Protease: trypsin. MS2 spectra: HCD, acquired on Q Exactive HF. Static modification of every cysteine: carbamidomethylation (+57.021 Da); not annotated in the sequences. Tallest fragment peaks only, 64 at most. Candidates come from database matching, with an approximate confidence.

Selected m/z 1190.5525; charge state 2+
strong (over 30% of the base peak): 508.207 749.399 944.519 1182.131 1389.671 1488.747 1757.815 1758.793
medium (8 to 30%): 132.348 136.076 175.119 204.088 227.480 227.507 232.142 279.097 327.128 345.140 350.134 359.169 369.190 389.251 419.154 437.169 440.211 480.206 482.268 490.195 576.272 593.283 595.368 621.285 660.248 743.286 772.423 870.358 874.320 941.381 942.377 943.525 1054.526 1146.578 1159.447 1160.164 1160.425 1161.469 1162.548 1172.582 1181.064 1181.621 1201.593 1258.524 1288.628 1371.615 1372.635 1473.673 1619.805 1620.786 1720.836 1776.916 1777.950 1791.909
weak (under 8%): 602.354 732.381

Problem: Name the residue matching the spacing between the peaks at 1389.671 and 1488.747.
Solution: gap=99.076; residue=valine (V); residue mass=99.068

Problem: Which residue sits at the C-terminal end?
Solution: R (arginine).

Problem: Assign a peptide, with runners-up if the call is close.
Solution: DTQDEATMVTSFTNEDLLHGR (prob. 90%)

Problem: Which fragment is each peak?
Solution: {"175.12": "y1", "232.14": "y2", "327.13": "b3-H2O", "345.14": "b3", "595.37": "y5", "660.25": "b6", "743.29": "b7-H2O", "874.32": "b8-H2O", "1054.53": "y9", "1161.47": "b11-H2O", "1201.59": "y10", "1288.63": "y11", "1372.64": "y12-NH3", "1389.67": "y12", "1488.75": "y13", "1619.81": "y14", "1720.84": "y15"}
Likely also present: SAYDALPSTTIVSMACCASGSTK [z=2] - b4 437.17, b5 508.21, b6 621.29, y9 941.38, y11 1159.45, y12 1258.52, y13 1371.62